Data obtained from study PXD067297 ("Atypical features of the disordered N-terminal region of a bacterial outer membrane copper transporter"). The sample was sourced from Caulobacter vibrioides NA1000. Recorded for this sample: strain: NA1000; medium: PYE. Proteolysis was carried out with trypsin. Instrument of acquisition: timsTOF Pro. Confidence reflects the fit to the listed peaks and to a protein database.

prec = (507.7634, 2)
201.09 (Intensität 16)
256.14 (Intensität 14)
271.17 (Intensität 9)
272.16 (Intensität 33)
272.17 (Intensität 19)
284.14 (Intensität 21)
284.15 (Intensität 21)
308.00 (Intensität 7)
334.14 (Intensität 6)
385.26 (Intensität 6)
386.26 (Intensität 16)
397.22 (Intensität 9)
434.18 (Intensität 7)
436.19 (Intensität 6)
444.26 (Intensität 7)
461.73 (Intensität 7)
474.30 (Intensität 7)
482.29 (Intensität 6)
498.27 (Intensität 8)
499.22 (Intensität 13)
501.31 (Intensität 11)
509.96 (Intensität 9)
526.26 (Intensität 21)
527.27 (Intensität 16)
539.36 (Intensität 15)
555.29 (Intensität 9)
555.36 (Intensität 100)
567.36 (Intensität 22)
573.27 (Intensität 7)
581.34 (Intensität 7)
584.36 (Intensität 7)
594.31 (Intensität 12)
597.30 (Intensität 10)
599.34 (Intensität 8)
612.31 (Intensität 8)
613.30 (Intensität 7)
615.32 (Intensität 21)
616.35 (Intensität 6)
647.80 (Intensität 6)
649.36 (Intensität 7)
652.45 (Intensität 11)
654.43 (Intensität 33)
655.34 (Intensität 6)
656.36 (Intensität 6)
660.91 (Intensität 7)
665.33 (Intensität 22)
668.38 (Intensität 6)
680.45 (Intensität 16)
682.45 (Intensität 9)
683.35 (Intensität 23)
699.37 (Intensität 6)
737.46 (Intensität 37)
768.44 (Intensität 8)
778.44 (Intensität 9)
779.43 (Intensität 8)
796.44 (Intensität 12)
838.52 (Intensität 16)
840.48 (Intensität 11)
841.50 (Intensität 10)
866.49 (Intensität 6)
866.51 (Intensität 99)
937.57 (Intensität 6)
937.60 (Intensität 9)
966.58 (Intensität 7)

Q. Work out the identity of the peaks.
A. 615.32: y5 | 272.16: b3 | 683.35: b6 | 796.44: b7 | 201.09: y2-H2O | 597.30: y5-H2O | 665.33: b6-H2O | 778.44: b7-H2O | 768.44: a7

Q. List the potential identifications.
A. AISQPWLEA
Confidence: almost certain
Alternative assignments: none close
Further peaks fit a co-eluting peptide: TVRPILGEVGILPR, 3+, precursor 507.31. Ions: 272.17: y2 | 385.26: y3 | 555.36: y5 | 567.36: b5 | 654.43: y6 | 737.46: b7 | 866.51: b8